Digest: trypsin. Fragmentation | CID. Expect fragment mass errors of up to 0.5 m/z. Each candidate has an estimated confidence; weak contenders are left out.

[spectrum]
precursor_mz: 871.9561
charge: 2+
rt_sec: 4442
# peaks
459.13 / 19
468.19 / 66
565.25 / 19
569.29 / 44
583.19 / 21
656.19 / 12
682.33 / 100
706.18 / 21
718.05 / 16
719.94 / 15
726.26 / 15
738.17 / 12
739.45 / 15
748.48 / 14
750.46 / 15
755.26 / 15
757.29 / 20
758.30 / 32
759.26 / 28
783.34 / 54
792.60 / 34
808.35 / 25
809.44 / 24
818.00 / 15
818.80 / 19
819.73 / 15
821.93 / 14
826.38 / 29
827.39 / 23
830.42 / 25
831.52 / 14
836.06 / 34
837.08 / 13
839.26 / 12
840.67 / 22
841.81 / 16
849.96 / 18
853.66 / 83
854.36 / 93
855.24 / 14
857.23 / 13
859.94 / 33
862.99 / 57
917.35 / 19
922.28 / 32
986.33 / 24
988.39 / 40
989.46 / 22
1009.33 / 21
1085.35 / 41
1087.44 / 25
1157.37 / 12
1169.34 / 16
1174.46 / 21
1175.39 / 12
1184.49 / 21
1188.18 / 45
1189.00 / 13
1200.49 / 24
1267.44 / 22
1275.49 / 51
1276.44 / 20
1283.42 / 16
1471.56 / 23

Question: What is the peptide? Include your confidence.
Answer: EGNEIIVASNFTPVPR
Assignment confidence: confident, 99%

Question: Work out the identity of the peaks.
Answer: 468.19 -> y4, 569.29 -> y5, 830.42 -> y7, 917.35 -> y8, 459.13 -> y8²⁺, 988.39 -> y9, 1087.44 -> y10, 1200.49 -> y11, 656.19 -> b6, 755.26 -> b7, 826.38 -> b8, 1174.46 -> b11, 1275.49 -> b12, 1471.56 -> b14, 738.17 -> b7-NH3, 808.35 -> b8-H2O, 1009.33 -> b10-H2O, 1157.37 -> b11-NH3, 862.99 -> prec-H2O²⁺, 831.52 -> y7 13C, 989.46 -> y9 13C, 1175.39 -> b11 13C, 1276.44 -> b12 13C

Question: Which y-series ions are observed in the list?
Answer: y4, y5, y7, y8, y9, y10 and y11.

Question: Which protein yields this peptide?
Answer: 1,4-alpha-glucan branching enzyme GlgB (glgB, Q8X6X6), residues 647 to 662.

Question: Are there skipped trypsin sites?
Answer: The peptide contains none.

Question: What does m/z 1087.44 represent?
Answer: The signal at m/z 1087.44 corresponds to y10, namely the last 10 residues (VASNFTPVPR), charge 1+.